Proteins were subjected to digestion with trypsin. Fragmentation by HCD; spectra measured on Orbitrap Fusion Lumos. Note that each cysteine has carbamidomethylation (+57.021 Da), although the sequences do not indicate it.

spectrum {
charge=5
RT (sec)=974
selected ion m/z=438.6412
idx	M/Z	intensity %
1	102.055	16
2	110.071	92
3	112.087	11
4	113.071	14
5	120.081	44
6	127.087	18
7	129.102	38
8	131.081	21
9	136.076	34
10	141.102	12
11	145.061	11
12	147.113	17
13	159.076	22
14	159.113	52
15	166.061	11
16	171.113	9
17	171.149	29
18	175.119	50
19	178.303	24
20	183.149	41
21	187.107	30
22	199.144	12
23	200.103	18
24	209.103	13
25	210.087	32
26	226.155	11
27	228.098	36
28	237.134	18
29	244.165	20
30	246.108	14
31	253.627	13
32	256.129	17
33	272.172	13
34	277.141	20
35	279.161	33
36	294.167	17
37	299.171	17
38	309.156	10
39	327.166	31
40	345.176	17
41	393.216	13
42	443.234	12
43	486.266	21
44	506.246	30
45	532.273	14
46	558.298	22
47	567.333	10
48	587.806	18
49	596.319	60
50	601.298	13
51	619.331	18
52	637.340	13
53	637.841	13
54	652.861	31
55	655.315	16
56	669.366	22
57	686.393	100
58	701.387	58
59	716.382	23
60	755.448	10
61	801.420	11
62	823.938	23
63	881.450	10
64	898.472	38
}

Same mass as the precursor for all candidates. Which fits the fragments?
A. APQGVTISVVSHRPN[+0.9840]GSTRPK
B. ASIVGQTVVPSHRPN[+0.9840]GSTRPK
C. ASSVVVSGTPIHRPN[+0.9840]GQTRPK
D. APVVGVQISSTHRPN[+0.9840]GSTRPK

C, that is, ASSVVVSGTPIHRPN[+0.9840]GQTRPK. How many b and y ions does each candidate match? 4 for A, 5 for B, 12 for C and 3 for D.

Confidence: secure, 98%
Assignments:
110.071 → Imm-H
112.087 → Imm-R-NH3
129.102 → y1-H2O+
131.081 → a2+
145.061 → int(SG)
147.113 → y1+
159.076 → b2+
159.113 → int(SV-CO)
171.149 → int(VV-CO)
187.107 → int(SV)
199.144 → int(VV)
226.155 → y2-H2O+
228.098 → b3-H2O+
244.165 → y2+
246.108 → b3+
256.129 → int(GTP)
294.167 → int(HR)
327.166 → b4-H2O+
345.176 → b4+
443.234 → int(GQTR)
506.246 → int(HRPN[+0.9840])
587.806 → y10-NH3++
596.319 → y10++
637.841 → b13-NH3++
652.861 → y11++
655.315 → int(PN[+0.9840]GQTR)
686.393 → y6+
701.387 → y12++
716.382 → int(PIHRPN[+0.9840])
801.420 → y7+
823.938 → y15++
881.450 → y8-NH3+
898.472 → y8+